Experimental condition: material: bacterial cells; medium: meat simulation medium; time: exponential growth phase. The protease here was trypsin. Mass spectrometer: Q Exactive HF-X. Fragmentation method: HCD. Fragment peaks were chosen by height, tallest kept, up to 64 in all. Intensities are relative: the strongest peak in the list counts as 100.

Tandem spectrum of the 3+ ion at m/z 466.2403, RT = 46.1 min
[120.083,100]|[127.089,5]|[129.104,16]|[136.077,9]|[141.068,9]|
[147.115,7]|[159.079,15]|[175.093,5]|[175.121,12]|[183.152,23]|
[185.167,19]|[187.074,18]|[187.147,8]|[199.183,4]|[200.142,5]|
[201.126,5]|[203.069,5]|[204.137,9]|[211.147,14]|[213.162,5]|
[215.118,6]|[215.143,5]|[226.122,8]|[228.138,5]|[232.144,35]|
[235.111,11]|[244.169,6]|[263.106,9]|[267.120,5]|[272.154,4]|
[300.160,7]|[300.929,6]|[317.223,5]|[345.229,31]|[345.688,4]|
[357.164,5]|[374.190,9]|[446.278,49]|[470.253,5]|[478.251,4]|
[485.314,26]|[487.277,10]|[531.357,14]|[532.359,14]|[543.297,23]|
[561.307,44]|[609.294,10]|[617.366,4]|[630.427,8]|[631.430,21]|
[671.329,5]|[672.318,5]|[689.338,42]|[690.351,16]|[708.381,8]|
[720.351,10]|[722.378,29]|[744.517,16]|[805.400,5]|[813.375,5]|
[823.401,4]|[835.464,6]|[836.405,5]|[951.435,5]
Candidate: KMNLSDFDTLGR
ID confidence: 0.99
Other candidates: none found
Elemental formula: C59H97N17O20S; Monoisotopic mass: 1395.6816 Da; Explained intensity: 55%; Bonds covered: 9 of 11; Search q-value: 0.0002; Source protein: DNA topoisomerase 4 subunit A (parC, A0AAW8RC34); Protein positions: 725-736
Identified fragments:
y(1)	175.121
y(2)	232.144
y(3)	345.229
y(4)	446.278
y(5)	561.307
y(6)	708.381
y(7)	823.401
b(3)	374.190
b(4)	487.277
b(6)	689.338
b(7)	836.405
b(8)	951.435
y(2)-NH3	215.118
y(5)-H2O	543.297
y(5)-H2O 2+	272.154
y(6)-H2O 2+	345.688
y(7)-H2O	805.400
b(3)-NH3	357.164
b(4)-NH3	470.253
b(6)-H2O	671.329
internal TL-CO	187.147
internal NL-CO	200.142
internal LS	201.126
internal SD	203.069
internal TL	215.143
internal NL	228.138
internal DF-CO	235.111
internal DF	263.106
imm. F	120.083
Further peaks fit a co-eluting peptide: GEIVTLIGK/2 at m/z 465.29, with y(1) 147.115, b(2) 187.074, y(2) 204.137, b(3) 300.160, y(3) 317.223, y(5) 531.357, y(6) 630.427